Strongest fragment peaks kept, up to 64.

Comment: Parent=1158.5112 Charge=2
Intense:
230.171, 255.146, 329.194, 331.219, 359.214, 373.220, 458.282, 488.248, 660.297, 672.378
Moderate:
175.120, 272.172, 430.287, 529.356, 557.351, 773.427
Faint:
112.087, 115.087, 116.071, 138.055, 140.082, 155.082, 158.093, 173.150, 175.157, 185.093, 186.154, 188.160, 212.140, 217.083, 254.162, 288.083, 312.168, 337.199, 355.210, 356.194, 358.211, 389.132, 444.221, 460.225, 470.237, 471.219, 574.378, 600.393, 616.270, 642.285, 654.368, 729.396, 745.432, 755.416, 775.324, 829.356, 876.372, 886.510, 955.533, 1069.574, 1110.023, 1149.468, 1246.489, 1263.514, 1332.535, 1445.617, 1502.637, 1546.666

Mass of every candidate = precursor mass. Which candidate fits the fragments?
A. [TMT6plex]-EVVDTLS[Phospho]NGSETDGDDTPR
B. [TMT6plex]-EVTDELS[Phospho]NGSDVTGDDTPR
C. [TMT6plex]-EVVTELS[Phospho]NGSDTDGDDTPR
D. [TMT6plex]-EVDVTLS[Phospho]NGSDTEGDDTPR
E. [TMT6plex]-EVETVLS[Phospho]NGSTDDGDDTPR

A. The number of matched b and y ions is 15 for A, 7 for B, 10 for C, 12 for D and 8 for E.

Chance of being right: 99%
Fragment matches: 112.09: imm R-NH3 | 158.09: y1-NH3 | 175.12: y1 | 217.08: internal DT | 230.17: whole tag | 254.16: y2-H2O | 255.15: y2-NH3 | 272.17: y2 | 288.08: internal DGD | 331.22: a1 | 355.21: y3-H2O | 356.19: y3-NH3 | 359.21: b1 | 373.22: y3 | 389.13: internal TDGD | 430.29: a2 | 458.28: b2 | 470.24: y4-H2O | 471.22: y4-NH3 | 488.25: y4 | 529.36: a3 | 557.35: b3 | 642.29: y6-H2O | 654.37: b4-H2O | 660.30: y6 | 672.38: b4 | 745.43: a5 | 755.42: b5-H2O | 773.43: b5 | 775.32: y7 | 876.37: y8 | 886.51: b6 | 955.53: b7-H3PO4 | 1069.57: b8-H3PO4 | 1149.47: y11 | 1246.49: y12-NH3 | 1263.51: y12 | 1332.54: y13-H3PO4 | 1445.62: y14-H3PO4 | 1546.67: y15-H3PO4